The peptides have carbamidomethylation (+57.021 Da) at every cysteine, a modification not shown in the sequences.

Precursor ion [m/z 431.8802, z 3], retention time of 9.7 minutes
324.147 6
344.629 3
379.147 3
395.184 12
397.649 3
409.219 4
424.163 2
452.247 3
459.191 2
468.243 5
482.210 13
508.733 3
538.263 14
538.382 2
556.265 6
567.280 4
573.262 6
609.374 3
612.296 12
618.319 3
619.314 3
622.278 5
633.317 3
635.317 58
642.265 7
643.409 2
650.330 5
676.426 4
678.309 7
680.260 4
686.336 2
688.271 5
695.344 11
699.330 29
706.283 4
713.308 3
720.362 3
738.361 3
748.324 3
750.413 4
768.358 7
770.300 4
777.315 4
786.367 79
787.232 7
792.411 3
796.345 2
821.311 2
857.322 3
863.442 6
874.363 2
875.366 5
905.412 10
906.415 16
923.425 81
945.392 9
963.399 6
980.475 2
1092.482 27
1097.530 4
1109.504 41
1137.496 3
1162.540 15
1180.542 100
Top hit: LAWHSSGSYSAK 99%
Theoretical neutral mass: 1292.6149 Da
Share of listed intensity explained: 60%
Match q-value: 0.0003
Peak identities:
324.147 6 int(WH)
344.629 3 none
379.147 3 none
395.184 12 int(AWH)
397.649 3 none
409.219 4 none
424.163 2 none
452.247 3 none
459.191 2 none
468.243 5 y4
482.210 13 none
508.733 3 none
538.263 14 none
538.382 2 none
556.265 6 none
567.280 4 none
573.262 6 none
609.374 3 none
612.296 12 y6
618.319 3 none
619.314 3 none
622.278 5 none
633.317 3 none
635.317 58 none
642.265 7 none
643.409 2 none
650.330 5 none
676.426 4 none
678.309 7 none
680.260 4 none
686.336 2 none
688.271 5 none
695.344 11 none
699.330 29 y7
706.283 4 none
713.308 3 none
720.362 3 none
738.361 3 none
748.324 3 none
750.413 4 none
768.358 7 y8-H2O
770.300 4 none
777.315 4 none
786.367 79 y8
787.232 7 none
792.411 3 none
796.345 2 none
821.311 2 none
857.322 3 none
863.442 6 none
874.363 2 none
875.366 5 none
905.412 10 y9-H2O
906.415 16 none
923.425 81 y9
945.392 9 none
963.399 6 none
980.475 2 none
1092.482 27 y10-NH3
1097.530 4 none
1109.504 41 y10
1137.496 3 none
1162.540 15 y11-H2O
1180.542 100 y11

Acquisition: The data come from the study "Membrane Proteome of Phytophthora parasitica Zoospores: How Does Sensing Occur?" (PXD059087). The sample was prepared from Phytophthora nicotianae. Sample details: material: zoospore flagella membrane fraction; time: zoospore stage; medium: V8 liquid medium, then 2% water agar for 7 days, zoospores released in water; extract: membrane-enriched (Mem-PER), SDS-PAGE gel band in-gel tryptic digest. The digesting enzyme was trypsin. Acquisition was done on timsTOF Pro.